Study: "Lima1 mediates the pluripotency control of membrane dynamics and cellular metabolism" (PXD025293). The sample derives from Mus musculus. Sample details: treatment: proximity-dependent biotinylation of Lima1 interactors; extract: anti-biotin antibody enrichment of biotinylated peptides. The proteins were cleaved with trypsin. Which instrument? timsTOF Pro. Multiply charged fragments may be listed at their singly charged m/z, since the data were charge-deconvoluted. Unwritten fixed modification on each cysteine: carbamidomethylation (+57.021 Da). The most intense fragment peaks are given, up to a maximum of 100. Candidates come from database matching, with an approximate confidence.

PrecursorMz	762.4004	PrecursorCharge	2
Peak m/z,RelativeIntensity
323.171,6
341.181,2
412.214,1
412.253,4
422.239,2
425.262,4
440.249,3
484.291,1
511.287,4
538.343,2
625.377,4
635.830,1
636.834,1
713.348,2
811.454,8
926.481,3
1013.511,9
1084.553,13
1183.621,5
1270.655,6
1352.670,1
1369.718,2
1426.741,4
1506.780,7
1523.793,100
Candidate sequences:
- PGVSVASDWSIHLR - 99%
PTMs: none
Formula: C68H106N20O20
Monoisotopic mass: 1522.7892 Da
Precursor error: -2.0 ppm
Matched intensity: 94%
Order not shown by the fragments: H12-R14
Matched peaks:
b4-H2O 323.171
b4 341.181
a5 412.253
b5-H2O 422.239
y3 425.262
b5 440.249
b6 511.287
y4 538.343
y5 625.377
y11 2+ 635.830
b8 713.348
y6 811.454
y7 926.481
y8 1013.511
y9 1084.553
y10 1183.621
y11 1270.655
y12 1369.718
y13 1426.741
parent 1523.793